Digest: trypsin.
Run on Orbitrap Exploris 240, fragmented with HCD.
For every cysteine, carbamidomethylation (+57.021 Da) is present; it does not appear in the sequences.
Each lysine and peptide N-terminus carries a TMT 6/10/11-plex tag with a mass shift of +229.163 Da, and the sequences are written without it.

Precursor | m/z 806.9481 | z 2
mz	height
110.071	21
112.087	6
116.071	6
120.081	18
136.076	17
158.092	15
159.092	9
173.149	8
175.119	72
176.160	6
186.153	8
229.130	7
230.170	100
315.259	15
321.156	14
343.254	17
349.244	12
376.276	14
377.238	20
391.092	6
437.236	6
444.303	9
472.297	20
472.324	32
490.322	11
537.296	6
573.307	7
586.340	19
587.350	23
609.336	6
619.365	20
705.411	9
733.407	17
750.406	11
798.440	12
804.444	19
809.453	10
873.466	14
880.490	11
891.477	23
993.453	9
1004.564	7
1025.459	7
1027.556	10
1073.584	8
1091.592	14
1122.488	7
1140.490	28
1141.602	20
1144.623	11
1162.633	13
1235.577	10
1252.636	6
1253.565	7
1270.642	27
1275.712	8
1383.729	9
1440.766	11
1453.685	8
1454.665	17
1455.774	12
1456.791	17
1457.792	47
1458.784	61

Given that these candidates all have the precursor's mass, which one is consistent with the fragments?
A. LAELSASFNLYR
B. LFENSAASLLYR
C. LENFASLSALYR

Choice C, LENFASLSALYR. A count of matched b and y ions gives 5 for A, 10 for B and 17 for C.

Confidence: very strong, 99%
Peak annotations: {"230.170": "tag ion", "175.119": "y1", "1270.642": "y11", "891.477": "b6", "1141.602": "y10", "472.297": "b2", "804.444": "b5", "586.340": "b3", "120.081": "immonium F", "733.407": "b4", "136.076": "immonium Y", "343.254": "b1", "315.259": "a1", "158.092": "y1-NH3", "321.156": "y2-NH3", "873.466": "b6-H2O", "1091.592": "b8", "1162.633": "b9", "798.440": "prec-NH3^2+", "880.490": "y8", "1144.623": "b9-H2O", "809.453": "y7", "1027.556": "y9", "444.303": "a2", "705.411": "a4", "1073.584": "b8-H2O", "1275.712": "b10", "1004.564": "b7", "112.087": "immonium R-NH3", "1252.636": "y11-H2O", "609.336": "y5"}
Probably mixed in: FLEMCDDLLAR (2+, m/z 806.41): y4 472.324, b2 490.322, y5 587.350, b3 619.365, b4 750.406, y8 993.453, b6 1025.459, y9 1122.488, b7 1140.490, y10 1235.577